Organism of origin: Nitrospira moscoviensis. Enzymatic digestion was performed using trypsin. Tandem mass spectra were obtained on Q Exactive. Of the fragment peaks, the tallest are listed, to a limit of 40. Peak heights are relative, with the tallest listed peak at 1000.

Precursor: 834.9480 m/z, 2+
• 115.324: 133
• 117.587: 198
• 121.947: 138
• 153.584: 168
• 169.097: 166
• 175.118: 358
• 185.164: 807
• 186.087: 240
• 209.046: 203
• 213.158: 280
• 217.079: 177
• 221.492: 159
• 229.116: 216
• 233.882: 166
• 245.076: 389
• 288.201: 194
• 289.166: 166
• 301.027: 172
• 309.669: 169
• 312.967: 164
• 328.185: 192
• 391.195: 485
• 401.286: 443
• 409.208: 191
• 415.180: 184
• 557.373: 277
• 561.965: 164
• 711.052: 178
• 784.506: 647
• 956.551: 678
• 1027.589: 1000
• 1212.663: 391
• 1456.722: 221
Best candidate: VLDEGQAGDNIGVLLR, confident
Modified residues: none; Elemental formula: C71H121N21O25; Monoisotopic mass: 1667.8842 Da; Cleavages seen: 10 of 15; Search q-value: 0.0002; Protein's organism: Nitrospira moscoviensis; Order not shown by the fragments: V1-L2, G5-Q6, G8-D9, N10-I11, G12-V13
Ions assigned: y1 at 175.118, y2 at 288.201, y3 at 401.286, y5 at 557.373, y7 at 784.506, y9 at 956.551, y10 at 1027.589, y12 at 1212.663, y14 at 1456.722, b2 at 213.158, b3 at 328.185, a2 at 185.164, internal GQ at 186.087, internal DE-CO at 217.079, internal LD at 229.116, internal DE at 245.076, internal LDEG at 415.180